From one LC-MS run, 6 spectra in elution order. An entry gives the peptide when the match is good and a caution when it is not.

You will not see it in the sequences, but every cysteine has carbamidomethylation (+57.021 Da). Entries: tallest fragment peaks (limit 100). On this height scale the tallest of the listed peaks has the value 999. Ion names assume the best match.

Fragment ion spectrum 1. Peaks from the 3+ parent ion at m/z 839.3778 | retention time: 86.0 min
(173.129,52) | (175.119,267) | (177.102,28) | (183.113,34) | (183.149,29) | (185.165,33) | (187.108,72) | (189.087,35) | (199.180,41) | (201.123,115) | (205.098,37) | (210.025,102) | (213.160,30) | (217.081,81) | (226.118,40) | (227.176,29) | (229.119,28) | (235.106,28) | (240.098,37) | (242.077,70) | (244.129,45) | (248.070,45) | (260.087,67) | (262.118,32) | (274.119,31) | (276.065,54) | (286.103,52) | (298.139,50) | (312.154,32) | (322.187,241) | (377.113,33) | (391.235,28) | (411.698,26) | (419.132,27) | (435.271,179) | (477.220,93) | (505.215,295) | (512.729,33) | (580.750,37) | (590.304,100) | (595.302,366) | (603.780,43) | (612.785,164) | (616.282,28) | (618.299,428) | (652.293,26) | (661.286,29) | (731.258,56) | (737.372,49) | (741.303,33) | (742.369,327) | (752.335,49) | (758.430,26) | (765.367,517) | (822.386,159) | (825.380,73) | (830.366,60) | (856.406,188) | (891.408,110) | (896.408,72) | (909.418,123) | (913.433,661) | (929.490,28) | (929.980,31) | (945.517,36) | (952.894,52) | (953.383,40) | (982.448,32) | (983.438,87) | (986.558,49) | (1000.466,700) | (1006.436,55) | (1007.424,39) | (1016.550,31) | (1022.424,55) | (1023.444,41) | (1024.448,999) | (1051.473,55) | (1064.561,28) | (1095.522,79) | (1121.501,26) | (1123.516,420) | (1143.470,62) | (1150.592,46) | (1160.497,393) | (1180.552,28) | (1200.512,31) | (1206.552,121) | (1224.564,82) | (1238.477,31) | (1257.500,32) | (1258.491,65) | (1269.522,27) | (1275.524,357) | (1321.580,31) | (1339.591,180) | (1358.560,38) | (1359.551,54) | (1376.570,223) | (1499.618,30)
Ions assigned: 175.119 [y1 +R] | 322.187 [y2 +F] | 435.271 [y3 +L] | 595.302 [y4 +C] | 742.369 [y5 +F] | 856.406 [y6 +N] | 913.433 [y7 +G] | 1000.466 [y8 +S] | 1160.497 [y9 +C] | 580.750 [y9(2+)] | 1275.524 [y10 +D] | 1376.570 [y11 +T] | 262.118 [b4(2+)] | 896.408 [y7-17] | 982.448 [y8-18] | 983.438 [y8-17] | 1143.470 [y9-17] | 1258.491 [y10-17] | 1358.560 [y11-18] | 1359.551 [y11-17] | 1121.501 [y19-18(2+)] | 240.098 [b2-17] | 505.215 [b4-18] | 618.299 [b5-18] | 765.367 [b6-18] | 822.386 [b7-18] | 411.698 [b7-18(2+)] | 909.418 [b8-18] | 1024.448 [b9-17] | 512.729 [b9-17(2+)] | 1123.516 [b10-17] | 1224.564 [b11-17] | 612.785 [b11-17(2+)] | 1339.591 [b12-17] | 1499.618 [b13-17] | 952.894 [b17-17(2+)] | 173.129 [internal-VT-28] | 177.102 [internal-FG-28] | 183.113 [internal-VT-18] | 189.087 [internal-TD-28] | 201.123 [internal-VT] | 205.098 [internal-FG] | 217.081 [internal-TD] | 248.070 [internal-CS] | 274.119 [internal-CL] | 276.065 [internal-DC] | 377.113 [internal-TDC] | 419.132 [internal-CSGN]
First choice: QQQ[Deamidated]HLFGSNVTDCSGNFCLFR - 45%; or QQ[Deamidated]QHLFGSNVTDCSGNFCLFR - 30%; or QQQHLFGSN[Deamidated]VTDCSGNFCLFR - 15%; or Q[Deamidated]QQHLFGSNVTDCSGNFCLFR - 5%
The doubt is over which residue is modified.

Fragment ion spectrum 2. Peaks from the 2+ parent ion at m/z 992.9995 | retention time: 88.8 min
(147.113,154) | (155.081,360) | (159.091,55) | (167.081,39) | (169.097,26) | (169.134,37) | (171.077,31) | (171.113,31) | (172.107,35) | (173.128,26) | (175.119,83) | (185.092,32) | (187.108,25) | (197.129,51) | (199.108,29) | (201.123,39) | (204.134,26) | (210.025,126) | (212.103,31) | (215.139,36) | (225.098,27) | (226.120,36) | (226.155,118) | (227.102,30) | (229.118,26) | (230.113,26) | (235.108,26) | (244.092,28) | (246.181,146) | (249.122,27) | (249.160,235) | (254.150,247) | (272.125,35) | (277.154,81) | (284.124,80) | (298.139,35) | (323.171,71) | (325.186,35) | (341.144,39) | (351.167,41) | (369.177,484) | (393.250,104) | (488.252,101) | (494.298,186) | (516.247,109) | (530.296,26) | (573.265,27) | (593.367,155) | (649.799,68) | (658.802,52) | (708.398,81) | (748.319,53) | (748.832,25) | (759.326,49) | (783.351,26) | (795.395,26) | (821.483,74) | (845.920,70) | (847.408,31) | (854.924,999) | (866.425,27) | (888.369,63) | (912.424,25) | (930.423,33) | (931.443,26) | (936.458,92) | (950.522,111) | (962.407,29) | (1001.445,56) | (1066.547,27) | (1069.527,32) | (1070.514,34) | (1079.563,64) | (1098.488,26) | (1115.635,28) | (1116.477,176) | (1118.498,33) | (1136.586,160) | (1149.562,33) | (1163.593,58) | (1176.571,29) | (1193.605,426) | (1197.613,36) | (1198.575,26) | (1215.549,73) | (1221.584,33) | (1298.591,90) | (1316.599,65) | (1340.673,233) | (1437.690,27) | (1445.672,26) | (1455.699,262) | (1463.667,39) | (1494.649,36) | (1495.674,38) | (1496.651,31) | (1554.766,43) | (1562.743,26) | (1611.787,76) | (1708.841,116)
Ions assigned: 147.113 [y1 +K] | 246.181 [y2 +V] | 393.250 [y3 +F] | 494.298 [y4 +T] | 593.367 [y5 +V] | 708.398 [y6 +N[Deamidated]] | 821.483 [y7 +L] | 950.522 [y8 +E] | 1079.563 [y9 +E] | 1136.586 [y10 +G] | 1193.605 [y11 +G] | 1340.673 [y12 +F] | 1455.699 [y13 +D] | 1554.766 [y14 +V] | 1611.787 [y15 +G] | 1708.841 [y16 +P] | 854.924 [y16(2+)] | 936.458 [y17(2+) +Y] | 277.154 [b2 +IY] | 530.296 [b5 +PGV] | 1176.571 [y11-17] | 1437.690 [y13-18] | 845.920 [y16-18(2+)] | 249.160 [a2] | 155.081 [internal-PG] | 173.128 [internal-VT-28] | 201.123 [internal-VT] | 229.118 [internal-LN[Deamidated]] | 244.092 [internal-GGE] | 249.122 [internal-TF] | 254.150 [internal-PGV] | 272.125 [internal-GVD] | 369.177 [internal-PGVD] | 516.247 [internal-PGVDF] | 573.265 [internal-PGVDFG]
First choice: IYPGVDFGGEELN[Deamidated]VTFVK - 99%
Elemental formula: C93H137N19O29 | Error: +0.7 ppm

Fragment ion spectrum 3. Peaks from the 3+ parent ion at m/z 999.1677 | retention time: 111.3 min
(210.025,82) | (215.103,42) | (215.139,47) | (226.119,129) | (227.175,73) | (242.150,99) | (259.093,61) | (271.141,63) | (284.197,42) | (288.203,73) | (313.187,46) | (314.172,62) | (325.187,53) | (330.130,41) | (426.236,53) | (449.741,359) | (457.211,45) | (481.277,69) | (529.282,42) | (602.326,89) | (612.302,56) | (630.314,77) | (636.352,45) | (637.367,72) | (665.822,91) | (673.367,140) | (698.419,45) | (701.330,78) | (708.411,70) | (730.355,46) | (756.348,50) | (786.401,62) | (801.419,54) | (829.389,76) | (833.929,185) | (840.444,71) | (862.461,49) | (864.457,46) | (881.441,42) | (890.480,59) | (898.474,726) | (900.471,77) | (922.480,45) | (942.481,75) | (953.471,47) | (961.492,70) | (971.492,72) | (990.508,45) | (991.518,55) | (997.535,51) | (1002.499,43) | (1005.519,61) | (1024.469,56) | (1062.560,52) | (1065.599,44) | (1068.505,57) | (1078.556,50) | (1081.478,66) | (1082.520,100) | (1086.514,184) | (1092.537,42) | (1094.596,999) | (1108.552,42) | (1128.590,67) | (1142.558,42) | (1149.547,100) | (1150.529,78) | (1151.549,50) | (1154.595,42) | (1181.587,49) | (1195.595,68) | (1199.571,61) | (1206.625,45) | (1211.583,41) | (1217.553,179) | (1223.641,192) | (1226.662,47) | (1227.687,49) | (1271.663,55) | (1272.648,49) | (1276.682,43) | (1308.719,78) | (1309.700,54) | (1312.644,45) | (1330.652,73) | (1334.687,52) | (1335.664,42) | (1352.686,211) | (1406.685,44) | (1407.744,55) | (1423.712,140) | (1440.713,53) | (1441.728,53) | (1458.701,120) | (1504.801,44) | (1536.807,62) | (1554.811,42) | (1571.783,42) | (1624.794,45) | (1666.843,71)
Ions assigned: 288.203 [y2 +LR] | 602.326 [y5 +GQE] | 673.367 [y6 +A] | 801.419 [y7 +Q] | 898.474 [y8 +P] | 449.741 [y8(2+)] | 997.535 [y9 +V] | 1094.596 [y10 +P] | 1223.641 [y11 +E] | 1352.686 [y12 +E] | 1423.712 [y13 +A] | 1536.807 [y14 +L] | 1312.644 [y24(2+)] | 227.175 [b2 +LL] | 284.197 [b3 +G] | 630.314 [b7] | 840.444 [b9 +PL] | 971.492 [b10 +M] | 1086.514 [b11 +D] | 1217.553 [b12 +M] | 1330.652 [b13 +L] | 1458.701 [b14 +Q] | 1571.783 [b15 +L] | 881.441 [y8-17] | 1206.625 [y11-17] | 1334.687 [y12-18] | 1335.664 [y12-17] | 1406.685 [y13-17] | 612.302 [b7-18] | 953.471 [b10-18] | 1068.505 [b11-18] | 1624.794 [b16-18] | 226.119 [internal-PQ] | 242.150 [internal-LQ] | 259.093 [internal-EE] | 313.187 [internal-QLA] | 314.172 [internal-LAE] | 325.187 [internal-VPQ] | 330.130 [internal-AEE] | 457.211 [internal-PLMD]
First choice: LLGSDGSPLMDMLQLAEEPVPQAGQELR picked at isotope +1 - 90%
Elemental formula: C128H212N34O44S2

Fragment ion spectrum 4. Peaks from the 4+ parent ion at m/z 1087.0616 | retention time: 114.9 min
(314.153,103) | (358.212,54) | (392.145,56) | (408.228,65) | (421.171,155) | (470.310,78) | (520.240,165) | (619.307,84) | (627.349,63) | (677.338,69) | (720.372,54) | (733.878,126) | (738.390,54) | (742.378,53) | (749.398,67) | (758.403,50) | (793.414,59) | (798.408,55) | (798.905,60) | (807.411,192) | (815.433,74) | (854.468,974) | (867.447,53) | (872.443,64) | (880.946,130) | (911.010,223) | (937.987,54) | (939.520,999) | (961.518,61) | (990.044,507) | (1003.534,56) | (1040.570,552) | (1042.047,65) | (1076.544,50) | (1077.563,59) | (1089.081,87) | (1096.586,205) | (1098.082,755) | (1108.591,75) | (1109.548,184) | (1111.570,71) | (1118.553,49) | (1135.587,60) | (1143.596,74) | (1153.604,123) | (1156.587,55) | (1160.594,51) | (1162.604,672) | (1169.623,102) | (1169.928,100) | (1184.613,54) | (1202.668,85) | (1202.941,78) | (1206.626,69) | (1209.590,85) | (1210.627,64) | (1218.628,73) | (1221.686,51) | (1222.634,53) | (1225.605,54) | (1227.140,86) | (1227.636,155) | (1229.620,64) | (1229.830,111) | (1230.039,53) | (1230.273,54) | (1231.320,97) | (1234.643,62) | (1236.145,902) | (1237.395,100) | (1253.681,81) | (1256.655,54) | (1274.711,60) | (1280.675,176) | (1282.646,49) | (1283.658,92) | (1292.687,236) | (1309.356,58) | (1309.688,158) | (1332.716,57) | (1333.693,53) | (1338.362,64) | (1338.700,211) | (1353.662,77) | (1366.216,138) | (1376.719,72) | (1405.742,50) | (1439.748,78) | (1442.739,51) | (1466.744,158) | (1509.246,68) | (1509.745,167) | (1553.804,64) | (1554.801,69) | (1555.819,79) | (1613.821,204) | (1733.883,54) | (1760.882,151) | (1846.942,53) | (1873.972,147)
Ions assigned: 738.390 [y7] | 749.398 [y14(2+)] | 854.468 [y16(2+) +PL] | 911.010 [y17(2+) +L] | 939.520 [y18(2+) +G] | 990.044 [y19(2+) +T] | 1040.570 [y20(2+) +T] | 1098.082 [y21(2+) +D] | 1162.604 [y22(2+) +E] | 1236.145 [y23(2+) +F] | 1292.687 [y24(2+) +I] | 1366.216 [y25(2+) +F] | 1439.748 [y26(2+) +F] | 1231.320 [y33(3+)] | 1309.356 [y35(3+) +SF] | 1338.362 [y36(3+) +S] | 1109.548 [b10] | 1353.662 [b12 +PF] | 677.338 [b12(2+)] | 1466.744 [b13 +L] | 733.878 [b13(2+)] | 1613.821 [b14 +F] | 807.411 [b14(2+)] | 1760.882 [b15 +F] | 880.946 [b15(2+)] | 1873.972 [b16 +I] | 720.372 [y7-18] | 1332.716 [y13-18] | 1333.693 [y13-17] | 1089.081 [y21-18(2+)] | 1153.604 [y22-18(2+)] | 1227.140 [y23-18(2+)] | 1227.636 [y23-17(2+)] | 314.153 [b3-18] | 798.408 [b14-18(2+)] | 798.905 [b14-17(2+)] | 358.212 [internal-PFL] | 392.145 [internal-FED] | 408.228 [internal-FLF] | 1309.688 [y35(3+) 13C] | 1338.700 [y36(3+) 13C]
First choice: MSLSSFSVNRPFLFFIFEDTTGLPLFVGSVRNPNPSAPR picked at isotope +1 - 90%
Elemental formula: C201H303N51O55S

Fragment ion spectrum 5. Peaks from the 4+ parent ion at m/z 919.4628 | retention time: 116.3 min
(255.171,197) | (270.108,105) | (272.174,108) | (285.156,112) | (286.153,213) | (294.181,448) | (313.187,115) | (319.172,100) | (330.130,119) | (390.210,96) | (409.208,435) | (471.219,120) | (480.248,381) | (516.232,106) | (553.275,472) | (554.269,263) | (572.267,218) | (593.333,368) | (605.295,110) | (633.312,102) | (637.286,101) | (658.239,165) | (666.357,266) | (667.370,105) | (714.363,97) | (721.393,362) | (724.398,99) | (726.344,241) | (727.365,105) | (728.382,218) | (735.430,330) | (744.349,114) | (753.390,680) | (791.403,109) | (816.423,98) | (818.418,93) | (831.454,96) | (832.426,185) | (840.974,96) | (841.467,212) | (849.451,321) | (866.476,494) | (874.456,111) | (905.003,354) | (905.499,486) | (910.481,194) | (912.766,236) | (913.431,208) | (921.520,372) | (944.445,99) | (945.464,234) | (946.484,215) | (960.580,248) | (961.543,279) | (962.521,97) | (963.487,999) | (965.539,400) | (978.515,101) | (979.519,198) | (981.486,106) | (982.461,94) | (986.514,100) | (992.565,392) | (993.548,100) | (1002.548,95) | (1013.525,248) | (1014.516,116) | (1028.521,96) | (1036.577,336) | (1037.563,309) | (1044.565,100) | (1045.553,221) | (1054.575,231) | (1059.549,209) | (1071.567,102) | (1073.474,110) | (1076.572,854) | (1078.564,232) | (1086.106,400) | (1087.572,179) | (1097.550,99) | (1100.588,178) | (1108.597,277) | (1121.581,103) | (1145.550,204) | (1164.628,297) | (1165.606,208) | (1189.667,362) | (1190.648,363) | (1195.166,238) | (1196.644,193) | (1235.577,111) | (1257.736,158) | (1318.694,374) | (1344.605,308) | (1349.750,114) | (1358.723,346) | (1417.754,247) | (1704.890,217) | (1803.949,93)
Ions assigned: 294.181 [y2 +FK] | 409.208 [y3 +D] | 480.248 [y4 +A] | 593.333 [y5 +L] | 721.393 [y6 +Q] | 849.451 [y7 +Q] | 963.487 [y8 +N] | 1076.572 [y9 +I] | 1189.667 [y10 +I] | 1318.694 [y11 +E] | 1417.754 [y12 +V] | 1704.890 [y15 +GTE] | 1803.949 [y16 +V] | 1165.606 [y20(2+)] | 285.156 [b3 +GLN] | 471.219 [b5 +DA] | 572.267 [b6 +T] | 744.349 [b8 +TA] | 944.445 [b10 +AE] | 1073.474 [b11 +E] | 1344.605 [b14 +AEA] | 832.426 [y7-17] | 945.464 [y8-18] | 1059.549 [y9-17] | 1100.588 [y19-17(2+)] | 726.344 [b8-18] | 313.187 [internal-ALQ] | 330.130 [internal-AEE]
First choice: GLNDATTAAEEAEALQWVVGTEVEIINQQLADFK picked at isotope +1 - 90%
Elemental formula: C161H253N41O57

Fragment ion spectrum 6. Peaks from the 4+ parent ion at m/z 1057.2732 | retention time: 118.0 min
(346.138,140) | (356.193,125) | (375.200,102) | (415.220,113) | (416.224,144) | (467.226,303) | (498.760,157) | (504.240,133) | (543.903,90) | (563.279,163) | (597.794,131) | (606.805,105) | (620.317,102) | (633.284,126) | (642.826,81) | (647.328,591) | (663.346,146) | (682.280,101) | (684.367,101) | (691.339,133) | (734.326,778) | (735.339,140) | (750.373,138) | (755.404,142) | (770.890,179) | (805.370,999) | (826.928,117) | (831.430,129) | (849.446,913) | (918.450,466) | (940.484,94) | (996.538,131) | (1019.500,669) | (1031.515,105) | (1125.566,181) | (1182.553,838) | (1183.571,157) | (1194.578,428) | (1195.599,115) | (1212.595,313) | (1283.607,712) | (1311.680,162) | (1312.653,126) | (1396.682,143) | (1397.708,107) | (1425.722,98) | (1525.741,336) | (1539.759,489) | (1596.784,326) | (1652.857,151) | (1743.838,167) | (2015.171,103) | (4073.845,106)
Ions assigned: 375.200 [y3 +AER] | 504.240 [y4 +E] | 633.284 [y5 +E] | 734.326 [y6 +T] | 805.370 [y7 +A] | 918.450 [y8 +L] | 1019.500 [y9 +T] | 1182.553 [y10 +Y] | 1283.607 [y11 +T] | 1396.682 [y12 +L] | 1525.741 [y13 +E] | 1596.784 [y14 +A] | 1743.838 [y15 +F] | 467.226 [b4] | 663.346 [b6 +PV] | 750.373 [b7 +S] | 849.446 [b8 +V] | 498.760 [b9(2+) +F] | 1125.566 [b10 +E] | 563.279 [b10(2+)] | 1212.595 [b11 +S] | 606.805 [b11(2+)] | 1311.680 [b12 +V] | 1539.759 [b14 +ID] | 1652.857 [b15 +I] | 826.928 [b15(2+)] | 831.430 [b8-18] | 416.224 [b8-18(2+)] | 1194.578 [b11-18] | 597.794 [b11-18(2+)] | 647.328 [b12-18(2+)] | 415.220 [internal-SVID]
First choice: HTDLPVSVFESVIDIIN[Deamidated]GEATMLFAELTYTLATEEAER - 95%
Elemental formula: C188H293N43O65S | Error: -0.6 ppm

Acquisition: The sample derives from Homo sapiens. Experimental condition: material: lung tissue; clinical group: lung adenocarcinoma tumor; method: nanoLC-MS/MS, Q Exactive Plus, data-dependent, label-free. Digest: trypsin. Ions fragmented via HCD.